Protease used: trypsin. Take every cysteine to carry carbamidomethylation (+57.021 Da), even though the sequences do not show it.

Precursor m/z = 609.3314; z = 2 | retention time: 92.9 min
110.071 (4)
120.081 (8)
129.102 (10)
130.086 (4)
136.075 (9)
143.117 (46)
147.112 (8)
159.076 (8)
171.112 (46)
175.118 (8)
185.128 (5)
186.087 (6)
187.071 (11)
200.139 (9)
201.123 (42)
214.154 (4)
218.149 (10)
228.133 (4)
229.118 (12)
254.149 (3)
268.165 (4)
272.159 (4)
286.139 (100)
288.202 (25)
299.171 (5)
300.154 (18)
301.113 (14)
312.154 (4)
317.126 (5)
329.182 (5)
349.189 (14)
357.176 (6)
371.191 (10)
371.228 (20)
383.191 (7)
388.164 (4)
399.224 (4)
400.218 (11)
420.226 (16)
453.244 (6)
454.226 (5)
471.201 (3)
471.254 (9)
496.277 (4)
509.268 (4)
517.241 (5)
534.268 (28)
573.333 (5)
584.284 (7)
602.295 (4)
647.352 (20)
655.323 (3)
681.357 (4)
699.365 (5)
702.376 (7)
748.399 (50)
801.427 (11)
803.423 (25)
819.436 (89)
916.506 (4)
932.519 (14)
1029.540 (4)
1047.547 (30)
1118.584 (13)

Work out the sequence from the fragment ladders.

The precursor at m/z 609.3314 with charge 2+ has a neutral mass of 1216.648 Da.

y ladder as read from the C-terminus, with water plus a proton (19.018) as the base:
y1 147.112: +128.094 = K
y2 218.149: +71.037 = A
y3 349.189: +131.040 = M
y4 420.226: +71.037 = A
y5 534.268: +114.042 = N
y6 647.352: +113.084 = L/I
y7 748.399: +101.047 = T
y8 819.436: +71.037 = A
y9 932.519: +113.083 = L/I
y10 1047.547: +115.028 = D
y11 1118.584: +71.037 = A
From the final y ion to the full peptide (MH+): 99.07 = V

The b series goes from the N-terminus, and its starting value is a proton (1.007):
b2 171.112: +170.105 = a gap, perhaps A + V, or G + L/I
b3 286.139: +115.027 = D
b4 399.224: +113.085 = L/I

The matching peptide is VADIATINAMAK; 1216.649 Da is its calculated mass. The mass differences alone cannot distinguish L from I.

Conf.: confident
Ions assigned: y1-18 (129.10), y1-17 (130.09), a2 (143.12), y1 (147.11), int. AD-28 (159.08), b2 (171.11), int. IA (185.13), int. NA (186.09), int. AD (187.07), y2-18 (200.14), y2-17 (201.12), y2 (218.15), int. IN (228.13), int. DI (229.12), b3 (286.14), int. INA (299.17), int. ADI (300.15), int. NAM (317.13), int. TIN (329.18), y3 (349.19), int. ADIA (371.19), a4 (371.23), int. NAMA (388.16), b4 (399.22), int. ATIN (400.22), y4 (420.23), y5-17 (517.24), y5 (534.27), y6 (647.35), y7 (748.40), y8-18 (801.43), y8 (819.44), y9 (932.52), y10-18 (1029.54), y10 (1047.55), y11 (1118.58)